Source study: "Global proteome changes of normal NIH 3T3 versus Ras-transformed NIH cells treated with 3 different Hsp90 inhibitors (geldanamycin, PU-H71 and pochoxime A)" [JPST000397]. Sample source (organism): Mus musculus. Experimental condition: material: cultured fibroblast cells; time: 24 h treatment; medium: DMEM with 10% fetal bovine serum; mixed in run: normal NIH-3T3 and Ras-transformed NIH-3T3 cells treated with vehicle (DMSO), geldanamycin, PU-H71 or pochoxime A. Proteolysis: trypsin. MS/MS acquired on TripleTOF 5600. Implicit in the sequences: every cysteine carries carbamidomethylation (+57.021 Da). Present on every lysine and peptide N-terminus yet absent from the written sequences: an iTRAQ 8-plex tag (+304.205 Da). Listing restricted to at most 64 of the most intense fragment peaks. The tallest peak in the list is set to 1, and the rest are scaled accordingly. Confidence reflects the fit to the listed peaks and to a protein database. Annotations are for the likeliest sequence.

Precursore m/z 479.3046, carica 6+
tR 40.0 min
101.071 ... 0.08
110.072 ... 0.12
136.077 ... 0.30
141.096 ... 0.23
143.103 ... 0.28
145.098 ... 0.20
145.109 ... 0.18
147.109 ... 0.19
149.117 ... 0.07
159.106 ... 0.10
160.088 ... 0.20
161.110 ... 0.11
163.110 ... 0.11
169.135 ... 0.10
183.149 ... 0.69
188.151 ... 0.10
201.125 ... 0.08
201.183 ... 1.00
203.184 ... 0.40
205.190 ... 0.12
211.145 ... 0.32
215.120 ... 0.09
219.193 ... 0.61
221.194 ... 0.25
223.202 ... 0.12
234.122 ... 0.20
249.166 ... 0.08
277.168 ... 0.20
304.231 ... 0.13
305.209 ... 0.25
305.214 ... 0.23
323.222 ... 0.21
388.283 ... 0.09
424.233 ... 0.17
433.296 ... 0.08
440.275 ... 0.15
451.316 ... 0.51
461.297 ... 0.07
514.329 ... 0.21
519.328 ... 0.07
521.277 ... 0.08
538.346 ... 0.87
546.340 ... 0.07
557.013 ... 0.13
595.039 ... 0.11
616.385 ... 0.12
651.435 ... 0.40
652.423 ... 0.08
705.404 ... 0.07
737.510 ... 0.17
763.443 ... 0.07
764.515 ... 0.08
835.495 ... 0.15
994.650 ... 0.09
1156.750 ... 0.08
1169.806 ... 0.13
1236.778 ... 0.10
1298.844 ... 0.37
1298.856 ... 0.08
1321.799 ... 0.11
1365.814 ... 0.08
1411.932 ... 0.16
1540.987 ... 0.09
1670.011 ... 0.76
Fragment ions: 451.316 is y1 +K; 538.346 is y2 +S; 651.435 is y3 +I; 764.515 is y4 +I; 737.510 is b1 +K; 1169.806 is b2 +K; 1298.856 is b3 +E; 1411.932 is b4 +L; 1540.987 is b5 +E; 514.329 is b5^3+; 1670.011 is b6 +E; 595.039 is b7^3+ +I; 101.071 is Q immonium; 305.209 is whole tag
Possible peptides: {"KKELEEIVQPIISK": "99%"}
Modified residues: only the fixed ones
Formula: C103[13C]28H228N30[15N]4O35
Calculated monoisotopic mass: 2869.7927 Da
Explained intensity: 30%
Bonds covered: 11 of 13
Protein match: Endoplasmic reticulum chaperone BiP (Hspa5, P20029)
Residues: 621-634
Measured neutral mass: 2869.784 Da